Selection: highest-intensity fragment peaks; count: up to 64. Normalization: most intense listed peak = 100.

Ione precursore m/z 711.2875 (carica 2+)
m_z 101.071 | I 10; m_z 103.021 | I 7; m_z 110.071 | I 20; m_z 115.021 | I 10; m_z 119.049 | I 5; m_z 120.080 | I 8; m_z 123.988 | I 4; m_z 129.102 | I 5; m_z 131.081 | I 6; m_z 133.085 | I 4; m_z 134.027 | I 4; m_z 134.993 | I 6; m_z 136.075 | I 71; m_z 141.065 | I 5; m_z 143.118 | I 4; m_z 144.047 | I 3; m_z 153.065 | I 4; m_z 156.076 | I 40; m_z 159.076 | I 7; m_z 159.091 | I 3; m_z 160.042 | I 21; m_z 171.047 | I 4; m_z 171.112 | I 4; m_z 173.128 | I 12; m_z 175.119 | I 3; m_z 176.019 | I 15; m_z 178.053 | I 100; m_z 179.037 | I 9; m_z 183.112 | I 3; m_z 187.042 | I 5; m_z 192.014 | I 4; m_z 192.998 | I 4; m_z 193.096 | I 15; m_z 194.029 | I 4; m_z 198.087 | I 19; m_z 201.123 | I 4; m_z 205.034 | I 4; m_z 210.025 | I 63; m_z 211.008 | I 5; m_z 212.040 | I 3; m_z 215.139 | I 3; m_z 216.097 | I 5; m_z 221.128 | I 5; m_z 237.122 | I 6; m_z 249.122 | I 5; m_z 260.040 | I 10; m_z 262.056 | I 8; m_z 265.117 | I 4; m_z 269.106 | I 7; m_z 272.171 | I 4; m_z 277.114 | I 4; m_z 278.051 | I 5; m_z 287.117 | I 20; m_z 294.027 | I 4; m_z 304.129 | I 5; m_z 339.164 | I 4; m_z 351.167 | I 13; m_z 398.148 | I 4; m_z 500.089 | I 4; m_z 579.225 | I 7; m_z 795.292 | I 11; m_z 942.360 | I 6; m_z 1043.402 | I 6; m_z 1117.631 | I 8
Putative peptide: ASGYTFTDYEMH
Confidence in the match: almost certain
Modified residues: none
Calculated monoisotopic mass: 1420.5605 Da
Bonds covered: 8 of 11
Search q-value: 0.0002
Order not fixed by the main ion series: A1-S2, T7-D8, Y9-E10
Fragment ions: imm Y at 136.075, y1 at 156.076, y2 at 287.117, imm H at 110.071, b3-H2O at 198.087, y6 at 795.292, imm F at 120.080, y2-H2O at 269.106, b2 at 159.076, y4 at 579.225, y8 at 1043.402, a2 at 131.081, y7 at 942.360, b2-H2O at 141.065, b3 at 216.097, y6(2+) at 398.148

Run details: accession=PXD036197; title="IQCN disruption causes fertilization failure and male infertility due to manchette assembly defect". Species sampled: Mus musculus. The sample was digested using trypsin. MS/MS acquired on Q Exactive HF. Fragment m/z values are singly charged equivalents where a charge could be assigned, and as recorded otherwise.